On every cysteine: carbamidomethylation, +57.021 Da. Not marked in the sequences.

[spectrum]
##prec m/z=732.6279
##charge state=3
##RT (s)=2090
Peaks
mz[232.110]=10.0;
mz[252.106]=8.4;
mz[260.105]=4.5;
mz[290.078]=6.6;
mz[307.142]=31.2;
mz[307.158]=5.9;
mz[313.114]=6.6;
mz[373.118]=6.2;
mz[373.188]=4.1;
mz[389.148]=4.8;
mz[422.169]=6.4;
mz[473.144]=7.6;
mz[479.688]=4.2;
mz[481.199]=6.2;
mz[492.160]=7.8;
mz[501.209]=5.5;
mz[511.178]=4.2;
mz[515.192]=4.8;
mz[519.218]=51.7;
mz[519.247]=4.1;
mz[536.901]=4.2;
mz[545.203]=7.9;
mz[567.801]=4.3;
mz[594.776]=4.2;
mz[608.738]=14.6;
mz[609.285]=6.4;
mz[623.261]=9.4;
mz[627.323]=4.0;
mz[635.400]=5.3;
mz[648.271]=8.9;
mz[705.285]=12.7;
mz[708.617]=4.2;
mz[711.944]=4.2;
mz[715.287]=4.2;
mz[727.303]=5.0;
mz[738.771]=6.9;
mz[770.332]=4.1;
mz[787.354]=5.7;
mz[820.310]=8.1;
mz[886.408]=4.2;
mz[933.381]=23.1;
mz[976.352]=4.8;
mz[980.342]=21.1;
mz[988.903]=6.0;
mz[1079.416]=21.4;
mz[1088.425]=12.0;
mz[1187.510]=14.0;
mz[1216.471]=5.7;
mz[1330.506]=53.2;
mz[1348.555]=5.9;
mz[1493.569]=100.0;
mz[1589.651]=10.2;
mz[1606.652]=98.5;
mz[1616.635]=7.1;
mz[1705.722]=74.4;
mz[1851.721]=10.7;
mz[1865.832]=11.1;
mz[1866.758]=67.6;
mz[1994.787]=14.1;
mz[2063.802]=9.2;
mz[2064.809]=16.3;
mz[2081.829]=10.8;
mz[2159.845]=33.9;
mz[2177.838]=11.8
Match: GGSECVLYNHVCDGEPDCK, almost certain
PTMs: only the fixed ones
Molecular formula: C88H134N26O34S3
Monoisotopic mass: 2194.8718 Da
Precursor mass error: -4.5 ppm
Intensity explained: 68%
Cleavages seen: 16 of 18
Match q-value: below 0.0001
Protein match: Very low-density lipoprotein receptor-like (lrp13, A0A8C9ZWA4)
Observed mass: 2194.862 Da
Explained peaks: 232.110 -> internal CV-CO; 252.106 -> internal NH; 260.105 -> internal CV; 290.078 -> internal EC; 307.142 -> y2; 313.114 -> b4-H2O; 373.118 -> internal PDC; 373.188 -> internal CVL; 389.148 -> internal ECV; 422.169 -> y3; 473.144 -> b5-H2O; 501.209 -> y4-H2O; 519.218 -> y4; 608.738 -> y10++; 648.271 -> y5; 705.285 -> y6; 738.771 -> y12-NH3++; 820.310 -> y7; 933.381 -> y15++; 980.342 -> y8; 988.903 -> y16-H2O++; 1079.416 -> y9; 1216.471 -> y10; 1330.506 -> y11; 1493.569 -> y12; 1606.652 -> y13; 1705.722 -> y14; 1994.787 -> y16; 2063.802 -> y17-H2O; 2064.809 -> y17-NH3; 2081.829 -> y17

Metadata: Protein cleavage by trypsin. Spectrometer: timsTOF Pro.